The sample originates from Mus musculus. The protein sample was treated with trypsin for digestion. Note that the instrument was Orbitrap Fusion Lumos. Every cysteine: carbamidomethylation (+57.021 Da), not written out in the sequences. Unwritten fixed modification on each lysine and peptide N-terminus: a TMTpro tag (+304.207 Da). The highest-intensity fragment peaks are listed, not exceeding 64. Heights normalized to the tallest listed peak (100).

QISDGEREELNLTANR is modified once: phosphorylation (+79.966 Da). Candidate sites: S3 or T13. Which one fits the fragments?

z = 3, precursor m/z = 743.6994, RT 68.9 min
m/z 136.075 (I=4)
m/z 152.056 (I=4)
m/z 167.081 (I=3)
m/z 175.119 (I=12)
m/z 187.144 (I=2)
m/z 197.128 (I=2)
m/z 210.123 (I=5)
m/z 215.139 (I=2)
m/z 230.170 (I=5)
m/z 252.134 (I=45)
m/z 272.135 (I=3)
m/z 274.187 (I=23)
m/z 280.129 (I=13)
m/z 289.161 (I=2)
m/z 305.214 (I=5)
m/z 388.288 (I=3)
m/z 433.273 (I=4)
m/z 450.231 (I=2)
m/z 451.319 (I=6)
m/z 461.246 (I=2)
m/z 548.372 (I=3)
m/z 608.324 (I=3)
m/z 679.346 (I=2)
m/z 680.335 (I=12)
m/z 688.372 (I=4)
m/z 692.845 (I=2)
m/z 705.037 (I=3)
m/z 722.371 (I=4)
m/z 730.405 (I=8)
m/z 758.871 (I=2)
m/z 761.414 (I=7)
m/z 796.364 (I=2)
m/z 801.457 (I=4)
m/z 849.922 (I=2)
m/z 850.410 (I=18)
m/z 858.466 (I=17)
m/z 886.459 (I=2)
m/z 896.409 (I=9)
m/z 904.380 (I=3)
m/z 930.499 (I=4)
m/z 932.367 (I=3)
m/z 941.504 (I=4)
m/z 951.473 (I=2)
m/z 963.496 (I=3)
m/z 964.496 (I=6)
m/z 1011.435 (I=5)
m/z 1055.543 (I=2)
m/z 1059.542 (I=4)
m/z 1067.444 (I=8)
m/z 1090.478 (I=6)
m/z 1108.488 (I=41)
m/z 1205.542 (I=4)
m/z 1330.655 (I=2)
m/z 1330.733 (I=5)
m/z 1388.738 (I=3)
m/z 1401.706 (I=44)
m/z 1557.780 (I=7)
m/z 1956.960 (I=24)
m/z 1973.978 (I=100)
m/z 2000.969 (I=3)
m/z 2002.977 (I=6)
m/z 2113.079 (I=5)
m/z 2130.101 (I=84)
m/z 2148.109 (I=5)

It sits on S3: QIS[+79.9663]DGEREELNLTANR. A fit to y7 at 801.457, y9 at 1059.542 and y12 at 1401.706 is obtained with S3 and not with T13.

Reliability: almost certain, 99%
Fragment ions:
y1	175.12
y2-NH3	272.14
y2	289.16
tag ion	305.21
b1	433.27
y4	461.25
y10 2+	608.32
y6	688.37
y12-NH3 2+	692.85
b10-H3PO4 2+	722.37
b4-H3PO4	730.41
y13 2+	758.87
y7	801.46
y15-H3PO4 2+	849.92
b13-H3PO4 2+	886.46
y8	930.50
y9	1059.54
b9-H3PO4	1330.66
y12	1401.71
b11-H3PO4	1557.78